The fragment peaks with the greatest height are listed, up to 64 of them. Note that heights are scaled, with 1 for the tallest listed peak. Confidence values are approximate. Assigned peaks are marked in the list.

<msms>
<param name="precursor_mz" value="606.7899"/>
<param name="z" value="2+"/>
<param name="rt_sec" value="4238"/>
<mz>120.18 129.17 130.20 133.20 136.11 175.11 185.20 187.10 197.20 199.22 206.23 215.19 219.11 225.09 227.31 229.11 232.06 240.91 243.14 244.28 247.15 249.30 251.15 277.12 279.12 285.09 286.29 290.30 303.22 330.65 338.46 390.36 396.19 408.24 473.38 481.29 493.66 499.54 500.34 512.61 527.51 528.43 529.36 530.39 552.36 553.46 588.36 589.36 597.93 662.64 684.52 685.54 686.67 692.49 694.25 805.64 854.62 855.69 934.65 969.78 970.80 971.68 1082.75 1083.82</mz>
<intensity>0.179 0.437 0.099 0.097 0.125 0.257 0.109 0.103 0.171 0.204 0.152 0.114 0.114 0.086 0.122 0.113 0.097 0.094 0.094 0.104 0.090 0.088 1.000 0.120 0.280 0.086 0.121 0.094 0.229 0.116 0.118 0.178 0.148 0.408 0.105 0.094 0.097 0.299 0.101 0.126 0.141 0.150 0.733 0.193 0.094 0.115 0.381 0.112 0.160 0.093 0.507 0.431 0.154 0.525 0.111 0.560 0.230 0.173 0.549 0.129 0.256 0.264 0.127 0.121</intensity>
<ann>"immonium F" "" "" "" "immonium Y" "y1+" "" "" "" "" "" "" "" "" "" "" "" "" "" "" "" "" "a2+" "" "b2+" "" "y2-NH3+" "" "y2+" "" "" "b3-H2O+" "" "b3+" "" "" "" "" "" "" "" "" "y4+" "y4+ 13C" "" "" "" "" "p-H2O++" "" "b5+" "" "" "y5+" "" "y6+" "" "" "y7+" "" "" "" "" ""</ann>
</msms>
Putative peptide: MFELYPEQR
Reliability: 0.99
Molecular formula: C55H81N13O16S; Precursor mass error: +0.6 ppm; Cleavages seen: 6 of 8; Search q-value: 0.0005; Stretches of unproven order: M1-F2, P6-E7

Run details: The proteins underwent trypsin digestion. Spectra were acquired by HCD fragmentation. The fragment scans are low resolution (about ±0.5 m/z).